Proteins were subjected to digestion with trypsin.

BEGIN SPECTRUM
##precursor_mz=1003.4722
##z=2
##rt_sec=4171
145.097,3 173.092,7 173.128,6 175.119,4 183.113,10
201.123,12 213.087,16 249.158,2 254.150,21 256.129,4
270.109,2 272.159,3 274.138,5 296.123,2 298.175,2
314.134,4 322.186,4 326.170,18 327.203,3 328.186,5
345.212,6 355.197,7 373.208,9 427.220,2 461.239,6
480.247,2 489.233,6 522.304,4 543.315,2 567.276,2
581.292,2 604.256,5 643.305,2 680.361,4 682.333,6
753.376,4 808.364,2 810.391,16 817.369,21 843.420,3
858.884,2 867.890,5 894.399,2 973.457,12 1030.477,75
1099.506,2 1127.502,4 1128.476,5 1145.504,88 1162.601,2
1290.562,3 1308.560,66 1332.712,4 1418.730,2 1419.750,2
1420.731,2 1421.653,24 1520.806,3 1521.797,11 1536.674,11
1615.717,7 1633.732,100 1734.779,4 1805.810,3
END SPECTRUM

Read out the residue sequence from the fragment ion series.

Precursor m/z = 1003.4722, charge = 2+, neutral mass = 2004.930 Da.

y-ion ladder, read starting at the C-terminus, from H2O plus a proton (19.018):
y1 175.119: +156.101 = R
y2 322.186: +147.067 = F
y4 522.304: +200.118 = a gap that may be L/I + S, or T + V (this step gives no order)
y5 682.333: +160.029 = C(+57.02)
y6 753.376: +71.043 = A
y7 810.391: +57.015 = G
y8 973.457: +163.066 = Y
y9 1030.477: +57.020 = G
y10 1145.504: +115.027 = a mass that would fit D
y11 1308.560: +163.056 = Y
y12 1421.653: +113.093 = L/I
y13 1536.674: +115.021 = D
y14 1633.732: +97.058 = P
y15 1734.779: +101.047 = T
y16 1805.810: +71.031 = A
Spacing between the final y ion and MH+: 200.13 = a gap that may be L/I + S, or T + V (this step gives no order)

The b series is read from the N-terminus and starts from a proton (1.007):
b2 201.123: +200.116 = a gap that may be L/I + S, or T + V (this step gives no order)
b3 272.159: +71.036 = A
b4 373.208: +101.049 = T

Sequence with mass gaps: [200.116 Da]ATPDLY[115.027 Da]GYGAC(cam)[200.118 Da]FR. Read L as L or I.

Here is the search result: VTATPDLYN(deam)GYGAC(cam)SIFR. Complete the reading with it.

Gap 200.116 -> VT (200.116)
Gap 115.027 -> N(deam) (115.027)
Gap 200.118 -> SI (200.116)
Total: 2004.925 Da calculated, 2004.930 Da from the precursor.

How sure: 0.99
Peaks accounted for: 175.12 -> y1 +R, 322.19 -> y2 +F, 522.30 -> y4 +SI, 682.33 -> y5 +C(cam), 753.38 -> y6 +A, 810.39 -> y7 +G, 973.46 -> y8 +Y, 1030.48 -> y9 +G, 1145.50 -> y10 +N(deam), 1308.56 -> y11 +Y, 1421.65 -> y12 +L, 1536.67 -> y13 +D, 1633.73 -> y14 +P, 817.37 -> y14 2+, 1734.78 -> y15 +T, 867.89 -> y15 2+, 1805.81 -> y16 +A, 201.12 -> b2 +VT, 272.16 -> b3 +A, 373.21 -> b4 +T, 1127.50 -> y10-H2O, 1128.48 -> y10-NH3, 1290.56 -> y11-H2O, 1615.72 -> y14-H2O, 808.36 -> y14-H2O 2+, 858.88 -> y15-H2O 2+, 894.40 -> y16-H2O 2+, 183.11 -> b2-H2O, 254.15 -> b3-H2O, 355.20 -> b4-H2O, 567.28 -> b6-H2O, 680.36 -> b7-H2O, 843.42 -> b8-H2O, 173.13 -> a2, 345.21 -> a4, 145.10 -> TA-CO internal, 173.09 -> TA internal, 213.09 -> PD internal, 256.13 -> TAT-H2O internal, 274.14 -> TAT internal, 296.12 -> TPD-H2O internal, 314.13 -> TPD internal, 326.17 -> PDL internal, 427.22 -> TPDL internal, 489.23 -> PDLY internal, 604.26 -> PDLYN(deam) internal